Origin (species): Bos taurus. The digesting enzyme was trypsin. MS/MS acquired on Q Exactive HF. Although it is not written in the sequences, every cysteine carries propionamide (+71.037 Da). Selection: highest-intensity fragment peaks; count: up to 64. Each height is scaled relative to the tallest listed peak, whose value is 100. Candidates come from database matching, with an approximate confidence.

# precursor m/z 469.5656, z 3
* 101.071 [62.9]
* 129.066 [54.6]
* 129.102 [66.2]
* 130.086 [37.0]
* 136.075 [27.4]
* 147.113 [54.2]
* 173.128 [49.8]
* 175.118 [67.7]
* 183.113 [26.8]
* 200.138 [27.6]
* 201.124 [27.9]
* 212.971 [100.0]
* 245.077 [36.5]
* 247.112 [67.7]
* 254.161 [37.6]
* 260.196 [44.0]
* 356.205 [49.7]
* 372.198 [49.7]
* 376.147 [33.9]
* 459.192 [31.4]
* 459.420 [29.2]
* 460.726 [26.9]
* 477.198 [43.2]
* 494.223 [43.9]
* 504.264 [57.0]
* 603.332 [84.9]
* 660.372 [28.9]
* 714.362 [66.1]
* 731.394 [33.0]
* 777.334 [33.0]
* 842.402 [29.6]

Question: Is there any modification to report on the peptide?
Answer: Yes, it has oxidation on M2.

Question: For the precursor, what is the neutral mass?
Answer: The calculation (m/z − 1.00728) × 3 returns 1405.675 Da.

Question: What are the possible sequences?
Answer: VM(ox)ETQAQVDELK (0.99)

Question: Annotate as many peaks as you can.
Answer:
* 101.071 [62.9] imm(Q)
* 129.066 [54.6] unassigned
* 129.102 [66.2] y1-H2O
* 130.086 [37.0] y1-NH3
* 136.075 [27.4] unassigned
* 147.113 [54.2] y1
* 173.128 [49.8] unassigned
* 175.118 [67.7] unassigned
* 183.113 [26.8] b2-CH4SO
* 200.138 [27.6] unassigned
* 201.124 [27.9] unassigned
* 212.971 [100.0] unassigned
* 245.077 [36.5] unassigned
* 247.112 [67.7] b2
* 254.161 [37.6] unassigned
* 260.196 [44.0] y2
* 356.205 [49.7] unassigned
* 372.198 [49.7] unassigned
* 376.147 [33.9] b3
* 459.192 [31.4] b4-H2O
* 459.420 [29.2] unassigned
* 460.726 [26.9] unassigned
* 477.198 [43.2] b4
* 494.223 [43.9] unassigned
* 504.264 [57.0] y4
* 603.332 [84.9] y5
* 660.372 [28.9] unassigned
* 714.362 [66.1] y6-NH3
* 731.394 [33.0] y6
* 777.334 [33.0] unassigned
* 842.402 [29.6] unassigned

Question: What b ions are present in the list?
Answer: b2, b3 and b4.

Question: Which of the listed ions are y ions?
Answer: y1, y2, y4, y5 and y6.

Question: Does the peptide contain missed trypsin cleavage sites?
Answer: Missed cleavages: none.